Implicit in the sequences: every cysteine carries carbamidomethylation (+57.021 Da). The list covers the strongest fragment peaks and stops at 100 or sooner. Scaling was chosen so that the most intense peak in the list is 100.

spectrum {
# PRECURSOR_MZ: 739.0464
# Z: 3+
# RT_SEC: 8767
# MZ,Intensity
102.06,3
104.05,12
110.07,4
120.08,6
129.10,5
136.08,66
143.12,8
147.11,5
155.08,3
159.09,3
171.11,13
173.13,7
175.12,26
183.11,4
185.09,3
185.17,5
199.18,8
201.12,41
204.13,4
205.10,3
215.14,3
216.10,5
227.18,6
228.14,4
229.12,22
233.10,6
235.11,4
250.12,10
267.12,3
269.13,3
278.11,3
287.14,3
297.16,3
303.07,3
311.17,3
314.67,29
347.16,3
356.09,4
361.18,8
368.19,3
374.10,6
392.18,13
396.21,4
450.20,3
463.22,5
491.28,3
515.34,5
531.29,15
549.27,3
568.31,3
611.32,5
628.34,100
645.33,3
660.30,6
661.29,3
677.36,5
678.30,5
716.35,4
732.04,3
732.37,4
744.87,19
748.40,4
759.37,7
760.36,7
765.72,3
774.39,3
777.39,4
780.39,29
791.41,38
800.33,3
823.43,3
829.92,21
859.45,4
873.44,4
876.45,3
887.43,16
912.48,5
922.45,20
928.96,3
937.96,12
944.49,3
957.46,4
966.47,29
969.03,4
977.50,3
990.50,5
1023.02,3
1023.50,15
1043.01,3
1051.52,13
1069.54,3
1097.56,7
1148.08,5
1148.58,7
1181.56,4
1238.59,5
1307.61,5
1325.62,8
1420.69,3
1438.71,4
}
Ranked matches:
1) IGLGTDVAGGYSYSMLDAIRR, probability 99%
Elemental formula: C96H155N27O31S; Theoretical neutral mass: 2214.1103 Da; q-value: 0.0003; Measured neutral mass: 2214.117 Da; Order taken from the database: G10-D17, A18-R20
Peak labels:
| m/z | ion |
|---|---|
| 175.12 | y(1) |
| 515.34 | y(4) |
| 716.35 | y(12)^2 |
| 744.87 | y(13)^2 |
| 780.39 | y(14)^2 |
| 829.92 | y(15)^2 |
| 887.43 | y(16)^2 |
| 937.96 | y(17)^2 |
| 966.47 | y(18)^2 |
| 1023.02 | y(19)^2 |
| 1051.52 | y(20)^2 |
| 171.11 | b(2) |
| 928.96 | y(17)-H2O^2 |
| 957.46 | y(18)-H2O^2 |
| 1043.01 | y(20)-NH3^2 |
| 823.43 | b(10)-H2O |
| 143.12 | a(2) |
| 228.14 | internal-GLG |
| 278.11 | internal-GGY |
| 104.05 | Imm-M |
| 136.08 | Imm-Y |
Likely interfering peptide: DLYANTVLSGGTTMYPGIADR [z=3] - b(2) 229.12, y(3) 361.18, b(3) 392.18, b(4) 463.22, y(5) 531.29, y(6) 628.34, y(7) 791.41, y(8) 922.45, y(9) 1023.50, y(11) 1181.56, y(12) 1238.59, y(13) 1325.62

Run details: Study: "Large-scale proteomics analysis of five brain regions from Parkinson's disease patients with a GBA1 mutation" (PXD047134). Species of origin: Homo sapiens. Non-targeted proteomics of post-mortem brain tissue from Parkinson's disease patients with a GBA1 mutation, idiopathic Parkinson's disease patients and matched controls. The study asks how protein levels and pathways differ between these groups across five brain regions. Sample details: material: brain tissue; clinical group: idiopathic Parkinson's disease. For digestion, trypsin was used. Acquisition details: instrument Q Exactive HF, fragmentation HCD.